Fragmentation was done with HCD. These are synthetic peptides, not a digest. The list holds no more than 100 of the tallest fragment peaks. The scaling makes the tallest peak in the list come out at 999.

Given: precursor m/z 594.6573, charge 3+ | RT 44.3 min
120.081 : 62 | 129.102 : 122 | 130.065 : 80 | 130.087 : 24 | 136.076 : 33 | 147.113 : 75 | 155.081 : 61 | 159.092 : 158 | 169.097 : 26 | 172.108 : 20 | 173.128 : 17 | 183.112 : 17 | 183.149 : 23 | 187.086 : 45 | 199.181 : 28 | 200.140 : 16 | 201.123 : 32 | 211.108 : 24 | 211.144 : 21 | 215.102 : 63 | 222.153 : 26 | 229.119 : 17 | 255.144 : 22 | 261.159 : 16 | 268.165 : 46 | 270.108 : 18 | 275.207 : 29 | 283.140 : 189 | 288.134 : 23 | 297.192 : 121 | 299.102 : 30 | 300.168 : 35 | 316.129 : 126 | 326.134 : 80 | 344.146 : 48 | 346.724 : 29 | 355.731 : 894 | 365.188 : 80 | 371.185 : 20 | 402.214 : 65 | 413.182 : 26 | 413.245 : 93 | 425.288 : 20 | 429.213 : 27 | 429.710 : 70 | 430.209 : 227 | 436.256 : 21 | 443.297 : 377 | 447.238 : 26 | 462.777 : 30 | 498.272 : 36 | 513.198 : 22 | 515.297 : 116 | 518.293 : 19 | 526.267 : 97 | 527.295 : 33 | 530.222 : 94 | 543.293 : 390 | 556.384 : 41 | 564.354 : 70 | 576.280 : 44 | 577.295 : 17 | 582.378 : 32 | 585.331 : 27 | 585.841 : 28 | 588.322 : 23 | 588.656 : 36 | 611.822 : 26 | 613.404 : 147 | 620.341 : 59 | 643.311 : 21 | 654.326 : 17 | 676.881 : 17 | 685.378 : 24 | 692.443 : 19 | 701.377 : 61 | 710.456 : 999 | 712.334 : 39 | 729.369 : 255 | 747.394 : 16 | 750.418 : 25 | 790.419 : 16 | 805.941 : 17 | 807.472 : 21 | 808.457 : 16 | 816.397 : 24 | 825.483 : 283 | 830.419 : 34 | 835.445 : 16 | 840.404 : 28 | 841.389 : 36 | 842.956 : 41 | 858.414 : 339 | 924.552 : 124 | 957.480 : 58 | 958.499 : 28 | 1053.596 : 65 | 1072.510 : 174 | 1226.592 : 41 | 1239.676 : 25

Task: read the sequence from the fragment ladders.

The neutral mass of the precursor (m/z 594.6573, 3+) is 1780.950 Da.

y ladder, starting at 19.018 for water plus a proton, read from the C-terminus:
y1 147.113: +128.095 = K
y2 275.207: +128.094 = K
y4 443.297: +168.090 = a gap that may be A + P (this step gives no order)
y5 556.384: +113.087 = L/I
y6 613.404: +57.020 = G
y7 710.456: +97.052 = P
y8 825.483: +115.027 = D
y9 924.552: +99.069 = V
y10 1053.596: +129.044 = E
y11 1239.676: +186.080 = W
Remaining mass between the last y ion and MH+: 542.28 = an open gap

The b-ion series, read from the N-terminus, with a start of 1.007 (one proton):
b2 155.081: +154.074 = a gap that may be G + P (this step gives no order)
b3 283.140: +128.059 = Q
b4 430.209: +147.069 = F
b5 543.293: +113.084 = L/I
b6 729.369: +186.076 = W
b7 858.414: +129.045 = E
b8 957.480: +99.066 = V
b9 1072.510: +115.030 = D
b11 1226.592: +154.082 = a gap that may be G + P (this step gives no order)

Reading, N- to C-terminus: <gap 154.074>QFLWEVDPGL<gap 168.090>KK (unresolved stretches are given as masses). L stands for leucine or isoleucine, which have the same mass.

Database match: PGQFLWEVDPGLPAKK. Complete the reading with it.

The gap of 154.074 is PG, calculated 154.074.
The gap of 168.090 is PA, calculated 168.090.
Peptide mass: 1780.951 Da (calculated).

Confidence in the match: 99%
Fragment matches: 710.456 = y7 | 355.731 = y7(2+) | 543.293 = b5 | 443.297 = y4 | 858.414 = b7 | 825.483 = y8 | 729.369 = b6 | 430.209 = b4 | 283.140 = b3 | 1072.510 = b9 | 159.092 = imm(W) | 613.404 = y6 | 316.129 = internal WE | 924.552 = y9 | 129.102 = y1-H2O | 297.192 = internal PAK | 515.297 = a5 | 526.267 = b5-NH3 | 530.222 = internal WEVD | 413.245 = y8(2+) | 326.134 = internal EVD-H2O | 147.113 = y1 | 564.354 = internal PGLPAK | 402.214 = a4 | 1053.596 = y10 | 215.102 = internal VD | 120.081 = imm(F) | 155.081 = b2 | 701.377 = a6 | 620.341 = y11(2+) | 957.480 = b8 | 344.146 = internal EVD | 268.165 = internal PGL | 576.280 = internal FLWE | 842.956 = y15(2+) | 1226.592 = b11 | 556.384 = y5 | 841.389 = b7-NH3 | 588.656 = p-H2O(3+) | 300.168 = internal LW | 830.419 = a7 | 527.295 = y10(2+) | 201.123 = internal EV-CO | 462.777 = y9(2+) | 275.207 = y2 | 840.404 = b7-H2O | 429.213 = internal LWE | 413.182 = b4-NH3 | 447.238 = internal FLW | 169.097 = internal PA | 611.822 = y11-NH3(2+) | 222.153 = y4(2+) | 1239.676 = y11 | 750.418 = y13(2+) | 130.087 = y1-NH3 | 211.108 = internal EV-H2O | 288.134 = internal WE-CO | 183.149 = internal LP-CO | 255.144 = a3 | 807.472 = y8-H2O | 211.144 = internal LP | 436.256 = internal PGLPA | 425.288 = y4-H2O | 518.293 = y10-H2O(2+) | 270.108 = internal DPG | 676.881 = y12(2+) | 229.119 = internal EV | 200.140 = internal AK | 261.159 = internal FL | 808.457 = y8-NH3